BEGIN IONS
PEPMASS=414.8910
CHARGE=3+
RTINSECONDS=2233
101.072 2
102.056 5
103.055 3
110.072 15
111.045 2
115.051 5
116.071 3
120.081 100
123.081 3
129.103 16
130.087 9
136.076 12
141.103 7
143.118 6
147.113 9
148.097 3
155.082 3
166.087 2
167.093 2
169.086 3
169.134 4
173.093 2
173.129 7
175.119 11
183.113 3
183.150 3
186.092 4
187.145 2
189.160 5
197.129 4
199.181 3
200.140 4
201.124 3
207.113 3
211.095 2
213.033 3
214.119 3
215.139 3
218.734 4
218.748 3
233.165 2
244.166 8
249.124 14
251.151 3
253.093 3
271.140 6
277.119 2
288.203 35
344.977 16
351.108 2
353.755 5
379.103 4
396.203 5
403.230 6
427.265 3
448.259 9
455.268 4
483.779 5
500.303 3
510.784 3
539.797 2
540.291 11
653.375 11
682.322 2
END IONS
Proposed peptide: FEAK[GG]IHDLR - very strong
Calculated mass: 1241.6517 Da
Matched intensity: 51%
Ions assigned:
y1: 175.119
y2: 288.203
y3: 403.230
y4: 540.291
y5: 653.375
y6^2: 448.259
y7^2: 483.779
b2: 277.119
a2: 249.124
internal IH: 251.151
internal HD: 253.093
internal AK[GG]I: 427.265
Imm-E: 102.056
Imm-H: 110.072
Imm-F: 120.081

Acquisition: The sample is from Homo sapiens. Experimental condition: strain: U2OS; material: cells; treatment: MG132 (proteasome inhibitor); dose: 10 µM; time: 4 h; medium: DMEM with 10% fetal bovine serum; extract: diGly (K-ε-GG) antibody enrichment; fraction: pool P1. Proteins were cut into peptides with trypsin. Instrument: Q Exactive (fragmentation by HCD).